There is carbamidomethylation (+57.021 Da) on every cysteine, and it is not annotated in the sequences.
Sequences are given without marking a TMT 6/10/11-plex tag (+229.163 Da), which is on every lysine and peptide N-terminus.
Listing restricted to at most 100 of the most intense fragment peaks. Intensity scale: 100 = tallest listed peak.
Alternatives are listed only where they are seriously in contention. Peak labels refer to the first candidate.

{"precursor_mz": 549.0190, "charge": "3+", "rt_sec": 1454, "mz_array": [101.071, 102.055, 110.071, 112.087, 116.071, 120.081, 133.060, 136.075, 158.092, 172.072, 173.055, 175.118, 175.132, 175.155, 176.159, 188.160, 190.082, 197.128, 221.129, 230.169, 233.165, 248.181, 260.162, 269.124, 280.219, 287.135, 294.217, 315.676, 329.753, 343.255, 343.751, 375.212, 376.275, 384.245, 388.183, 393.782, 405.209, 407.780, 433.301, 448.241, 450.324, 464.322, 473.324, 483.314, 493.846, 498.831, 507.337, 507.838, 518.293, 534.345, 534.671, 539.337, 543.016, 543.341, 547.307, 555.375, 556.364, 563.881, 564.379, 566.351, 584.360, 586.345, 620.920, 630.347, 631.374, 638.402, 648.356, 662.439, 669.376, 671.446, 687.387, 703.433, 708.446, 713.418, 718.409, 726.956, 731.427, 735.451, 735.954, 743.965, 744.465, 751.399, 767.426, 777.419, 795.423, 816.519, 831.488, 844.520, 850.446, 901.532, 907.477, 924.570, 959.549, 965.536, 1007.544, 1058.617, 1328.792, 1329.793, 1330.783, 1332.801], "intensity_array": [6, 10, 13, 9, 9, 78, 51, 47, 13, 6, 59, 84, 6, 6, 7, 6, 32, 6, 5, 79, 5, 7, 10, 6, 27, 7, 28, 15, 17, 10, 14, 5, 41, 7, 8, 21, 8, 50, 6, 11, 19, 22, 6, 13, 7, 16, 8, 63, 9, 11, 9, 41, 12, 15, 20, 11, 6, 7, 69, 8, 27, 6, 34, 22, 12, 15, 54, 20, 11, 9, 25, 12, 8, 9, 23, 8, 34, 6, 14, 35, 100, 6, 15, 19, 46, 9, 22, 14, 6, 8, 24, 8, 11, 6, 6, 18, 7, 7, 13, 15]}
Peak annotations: 101.071 is immonium Q, 102.055 is immonium E, 112.087 is immonium R-NH3, 158.092 is y1-NH3, 175.118 is y1, 230.169 is tag ion, 287.135 is y2-NH3, 294.217 is b1++, 343.751 is b2++, 388.183 is y3-NH3, 405.209 is y3, 407.780 is b3++, 464.322 is b4++, 498.831 is b5-H2O++, 507.838 is b5++, 518.293 is y4, 543.016 is p-H2O+++, 543.341 is p-NH3+++, 555.375 is b6-H2O++, 564.379 is b6++, 620.920 is b7++, 631.374 is y5, 662.439 is b8-H2O++, 671.446 is b8++, 718.409 is y6, 726.956 is b9-H2O++, 831.488 is y7, 959.549 is y8, 1058.617 is y9
Top candidate: KVQLSLLTER
Confidence: 99%
Error: +0.7 ppm
Intensity explained: 35%
Bonds covered: 9 of 9
Protein match: Double-strand break repair protein MRE11 (MRE11, Q9IAM7)
Protein's organism: Gallus gallus
Neutral mass: 1644.035 Da
Order not fixed by the main ion series: none

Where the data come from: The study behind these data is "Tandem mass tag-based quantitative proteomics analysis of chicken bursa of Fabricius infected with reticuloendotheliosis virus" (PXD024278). This one is from Gallus gallus. Sample details: strain: specific-pathogen-free chicken; material: bursa of Fabricius; fraction: 5. Proteins were cut into peptides with trypsin. Mass spectrometer: Q Exactive Plus. Fragmentation method: HCD.